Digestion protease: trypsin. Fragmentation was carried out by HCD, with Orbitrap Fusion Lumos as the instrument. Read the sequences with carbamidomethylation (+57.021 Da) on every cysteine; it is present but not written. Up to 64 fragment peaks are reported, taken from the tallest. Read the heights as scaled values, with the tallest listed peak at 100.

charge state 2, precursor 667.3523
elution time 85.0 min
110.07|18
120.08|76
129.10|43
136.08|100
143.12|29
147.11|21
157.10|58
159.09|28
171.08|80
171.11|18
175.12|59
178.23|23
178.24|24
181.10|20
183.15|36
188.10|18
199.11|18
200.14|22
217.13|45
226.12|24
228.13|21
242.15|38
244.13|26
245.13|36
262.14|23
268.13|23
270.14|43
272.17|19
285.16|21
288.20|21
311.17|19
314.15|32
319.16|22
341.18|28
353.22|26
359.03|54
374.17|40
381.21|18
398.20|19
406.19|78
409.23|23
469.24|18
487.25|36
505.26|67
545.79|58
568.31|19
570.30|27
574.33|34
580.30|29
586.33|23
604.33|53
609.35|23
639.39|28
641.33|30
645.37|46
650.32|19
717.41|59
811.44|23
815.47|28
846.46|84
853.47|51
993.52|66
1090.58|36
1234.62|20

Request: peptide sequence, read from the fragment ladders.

The uncharged mass of the precursor at m/z 667.3523 (2+) is 1332.690 Da.

The y-ion series, read from the C-terminus, with a start of 19.018 (water plus a proton):
y1 147.11: +128.09 = K
y2 262.14: +115.03 = tentatively D
y3 319.16: +57.02 = G
y4 406.19: +87.03 = S
y5 505.26: +99.07 = V
y6 604.33: +99.07 = V
y7 717.41: +113.08 = L/I
y8 846.46: +129.05 = E
y9 993.52: +147.06 = F
y10 1090.58: +97.06 = P
y12 1234.62: +144.04 = a mass that would fit G + S
The last y ion falls 99.08 short of MH+, which corresponds to V

Beginning at a proton (1.007), read the b ions from the N-terminus:
b? 157.10: +156.09 = a mass that would fit R, or G + V
b? 244.13: +87.03 = S
b? 341.18: +97.05 = P

From b 157.10, y 1234.62 and the neutral mass: 57.02 = G

From these steps alone: VGSPFELVVSG(115.03 Da)K. L is written for L/I.

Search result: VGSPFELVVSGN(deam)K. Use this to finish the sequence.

115.03 Da is N(deam), whose residues add up to 115.027.
Its calculated mass is 1332.693 Da, and the precursor gives 1332.690.

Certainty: 99%
What each peak is:
* 120.08 = imm(F)
* 129.10 = a2
* 147.11 = y1
* 157.10 = b2
* 217.13 = int. PF-CO
* 226.12 = b3-H2O
* 244.13 = b3
* 245.13 = int. PF
* 262.14 = y2
* 319.16 = y3
* 341.18 = b4
* 374.17 = int. PFE
* 406.19 = y4
* 487.25 = y5-H2O
* 505.26 = y5
* 545.79 = y10^2+
* 580.30 = y11-H2O^2+
* 604.33 = y6
* 717.41 = y7
* 811.44 = b8-H2O
* 846.46 = y8
* 993.52 = y9
* 1090.58 = y10
* 1234.62 = y12